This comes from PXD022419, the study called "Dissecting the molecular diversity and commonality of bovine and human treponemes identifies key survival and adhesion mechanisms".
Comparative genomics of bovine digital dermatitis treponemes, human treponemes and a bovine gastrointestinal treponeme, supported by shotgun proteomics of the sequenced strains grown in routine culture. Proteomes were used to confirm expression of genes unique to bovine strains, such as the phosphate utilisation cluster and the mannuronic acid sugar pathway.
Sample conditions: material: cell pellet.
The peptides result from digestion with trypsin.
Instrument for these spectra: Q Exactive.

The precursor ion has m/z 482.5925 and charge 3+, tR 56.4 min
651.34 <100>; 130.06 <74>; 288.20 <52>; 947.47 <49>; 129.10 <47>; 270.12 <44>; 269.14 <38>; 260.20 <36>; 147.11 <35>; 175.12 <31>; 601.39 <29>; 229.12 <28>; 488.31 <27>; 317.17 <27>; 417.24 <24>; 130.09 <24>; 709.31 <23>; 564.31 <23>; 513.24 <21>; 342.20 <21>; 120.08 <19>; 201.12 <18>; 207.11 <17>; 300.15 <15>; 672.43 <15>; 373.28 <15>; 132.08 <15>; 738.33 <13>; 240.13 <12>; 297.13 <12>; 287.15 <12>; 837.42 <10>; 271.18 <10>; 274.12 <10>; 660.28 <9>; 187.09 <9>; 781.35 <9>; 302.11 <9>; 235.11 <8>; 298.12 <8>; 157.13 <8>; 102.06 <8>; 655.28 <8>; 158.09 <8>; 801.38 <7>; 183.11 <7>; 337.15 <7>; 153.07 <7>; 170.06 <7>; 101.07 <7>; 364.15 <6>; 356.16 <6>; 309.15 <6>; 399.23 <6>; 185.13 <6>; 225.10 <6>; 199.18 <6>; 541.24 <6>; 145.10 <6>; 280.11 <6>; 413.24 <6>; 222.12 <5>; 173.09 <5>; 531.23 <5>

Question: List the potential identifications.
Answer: {"EKDWNTAIDILK": "99%"}

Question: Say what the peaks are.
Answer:
- 102.06: a1
- 129.10: y1-H2O
- 130.09: y1-NH3
- 147.11: y1
- 187.09: b3++
- 240.13: b2-H2O
- 260.20: y2
- 300.15: int. AID
- 337.15: b5++
- 342.20: int. IDI
- 373.28: y3
- 413.24: int. AIDI
- 488.31: y4
- 541.24: b4-H2O
- 601.39: y5
- 655.28: b5-H2O
- 672.43: y6
Probable second peptide in the scan: QWSFEIR [z=2] - y1 175.12, y2 288.20, y3 417.24, y4 564.31, y5 651.34, y6 837.42